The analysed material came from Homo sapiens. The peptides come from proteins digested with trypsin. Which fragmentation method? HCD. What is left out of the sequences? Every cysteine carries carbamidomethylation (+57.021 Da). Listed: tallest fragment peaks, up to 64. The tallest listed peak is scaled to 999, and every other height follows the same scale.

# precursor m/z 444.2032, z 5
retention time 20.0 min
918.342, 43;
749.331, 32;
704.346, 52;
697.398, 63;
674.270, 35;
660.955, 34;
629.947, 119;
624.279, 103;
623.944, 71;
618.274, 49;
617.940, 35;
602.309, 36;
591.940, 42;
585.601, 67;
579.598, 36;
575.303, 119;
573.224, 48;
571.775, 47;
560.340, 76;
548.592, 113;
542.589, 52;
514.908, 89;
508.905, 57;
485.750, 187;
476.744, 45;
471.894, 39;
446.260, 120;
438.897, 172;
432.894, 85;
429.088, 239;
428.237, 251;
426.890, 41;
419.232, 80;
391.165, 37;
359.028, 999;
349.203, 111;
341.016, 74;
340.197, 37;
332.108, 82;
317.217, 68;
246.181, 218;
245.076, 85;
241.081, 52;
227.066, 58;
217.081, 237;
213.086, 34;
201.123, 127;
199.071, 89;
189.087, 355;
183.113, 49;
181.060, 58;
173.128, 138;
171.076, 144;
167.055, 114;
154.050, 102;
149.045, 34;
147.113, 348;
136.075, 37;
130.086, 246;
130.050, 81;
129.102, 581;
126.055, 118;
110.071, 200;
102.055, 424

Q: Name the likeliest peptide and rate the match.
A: ISEDETERN[+0.9840]GDDGTHDKGLK (very high)

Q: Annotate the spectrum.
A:
102.055: immonium E
110.071: immonium H
129.102: y1-H2O
130.086: y1-NH3
147.113: y1
173.128: a2
183.113: b2-H2O
201.123: b2
317.217: y3
332.108: internal SED
340.197: y6-H2O 2+
349.203: y6 2+
419.232: y8-H2O 2+
428.237: y8 2+
471.894: y13 3+
476.744: y9-H2O 2+
485.750: y9 2+
514.908: y14 3+
548.592: y15 3+
560.340: y5
571.775: y11 2+
629.947: y17 3+
697.398: y6

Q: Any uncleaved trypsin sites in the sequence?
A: 2 missed: after R8 and K17.

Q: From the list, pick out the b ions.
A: b2.

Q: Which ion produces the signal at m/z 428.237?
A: mz=428.237; ion=y8 2+; description=the last 8 residues (GTHDKGLK), charge 2+